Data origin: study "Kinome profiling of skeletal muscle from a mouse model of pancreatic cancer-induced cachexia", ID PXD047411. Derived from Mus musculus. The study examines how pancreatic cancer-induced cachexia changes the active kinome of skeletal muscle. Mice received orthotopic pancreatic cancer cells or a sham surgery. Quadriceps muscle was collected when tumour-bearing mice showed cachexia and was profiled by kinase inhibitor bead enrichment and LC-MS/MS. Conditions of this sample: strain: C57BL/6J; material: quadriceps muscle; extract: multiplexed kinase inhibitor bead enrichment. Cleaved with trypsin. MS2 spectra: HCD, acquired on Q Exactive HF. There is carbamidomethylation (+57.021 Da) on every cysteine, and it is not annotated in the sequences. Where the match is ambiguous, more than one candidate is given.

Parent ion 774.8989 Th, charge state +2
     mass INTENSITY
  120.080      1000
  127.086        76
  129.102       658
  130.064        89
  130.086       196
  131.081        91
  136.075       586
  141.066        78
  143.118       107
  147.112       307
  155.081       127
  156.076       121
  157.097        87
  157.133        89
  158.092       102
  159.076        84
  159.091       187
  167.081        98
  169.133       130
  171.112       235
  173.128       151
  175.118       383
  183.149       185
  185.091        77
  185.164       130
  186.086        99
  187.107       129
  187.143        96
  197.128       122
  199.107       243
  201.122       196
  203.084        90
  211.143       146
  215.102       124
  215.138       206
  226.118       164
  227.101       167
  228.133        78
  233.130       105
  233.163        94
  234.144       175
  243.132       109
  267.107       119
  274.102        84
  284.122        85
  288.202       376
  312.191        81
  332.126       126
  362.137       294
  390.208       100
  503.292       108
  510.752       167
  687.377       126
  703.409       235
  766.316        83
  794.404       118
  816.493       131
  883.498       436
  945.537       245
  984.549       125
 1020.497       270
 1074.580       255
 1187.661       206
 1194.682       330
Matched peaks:
| m/z | ion |
|---|---|
| 175.118 | y1 +R |
| 390.208 | y3 +TN |
| 503.292 | y4 +L |
| 703.409 | y6 +SL |
| 816.493 | y7 +L |
| 945.537 | y8 +E |
| 1074.580 | y9 +E |
| 1187.661 | y10 +L |
| 215.102 | b2 +DV |
| 362.137 | b3 +M[Oxidation] |
| 158.092 | y1-NH3 |
| 187.107 | a2 |
Candidate peptides: {"DVM[Oxidation]LEELSLLTNR": 0.99}
Mods: oxidation on M3 | Chemical formula: C65H113N17O24S | Calculated mass: 1547.7865 Da | Error: -2.1 ppm | Intensity explained: 20% | Measured neutral mass: 1547.783 Da